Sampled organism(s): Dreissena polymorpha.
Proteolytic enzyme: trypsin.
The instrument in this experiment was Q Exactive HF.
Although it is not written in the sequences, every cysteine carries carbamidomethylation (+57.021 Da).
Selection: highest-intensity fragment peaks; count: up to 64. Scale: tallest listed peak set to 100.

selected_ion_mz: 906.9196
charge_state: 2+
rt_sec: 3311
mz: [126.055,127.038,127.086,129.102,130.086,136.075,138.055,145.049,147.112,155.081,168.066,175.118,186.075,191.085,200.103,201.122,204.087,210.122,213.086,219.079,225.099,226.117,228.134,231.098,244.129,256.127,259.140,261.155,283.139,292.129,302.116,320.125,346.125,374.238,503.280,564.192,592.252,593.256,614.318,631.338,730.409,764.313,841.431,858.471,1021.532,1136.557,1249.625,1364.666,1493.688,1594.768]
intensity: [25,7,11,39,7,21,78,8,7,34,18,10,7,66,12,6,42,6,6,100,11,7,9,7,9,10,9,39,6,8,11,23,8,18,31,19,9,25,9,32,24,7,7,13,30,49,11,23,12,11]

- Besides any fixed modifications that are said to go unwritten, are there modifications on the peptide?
  Yes. Mods: oxidation on M1.

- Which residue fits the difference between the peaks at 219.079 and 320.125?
  The spacing of 101.046 matches threonine (T), whose residue mass is 101.048.

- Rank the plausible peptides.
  {"M(ox)ATEDIDYQVQELNK": "99%"}

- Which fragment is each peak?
  129.102 y1-H2O; 130.086 y1-NH3; 136.075 Y immonium; 147.112 y1; 155.081 b2-CH4SO; 191.085 a2; 213.086 int. TE-H2O; 219.079 b2; 228.134 int. QV; 231.098 int. TE; 244.129 y2-NH3; 256.127 b3-CH4SO; 261.155 y2; 292.129 a3; 302.116 b3-H2O; 320.125 b3; 346.125 int. TED; 374.238 y3; 503.280 y4; 564.192 b5; 614.318 y5-NH3; 631.338 y5; 730.409 y6; 841.431 y7-NH3; 858.471 y7; 1021.532 y8; 1136.557 y9; 1249.625 y10; 1364.666 y11; 1493.688 y12; 1594.768 y13

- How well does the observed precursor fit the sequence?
  The deviation from the calculated m/z of 906.9196 is -0.1 ppm.

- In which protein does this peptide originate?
  Uncharacterized protein (DPMN_083583, A0A9D3YCU6), residues 286 to 300.

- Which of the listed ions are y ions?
  y1, y2, y3, y4, y5, y6, y7, y8, y9, y10, y11, y12 and y13.

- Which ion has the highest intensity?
  m/z 219.079, ion b2, the first 2 residues (MA), charge 1+.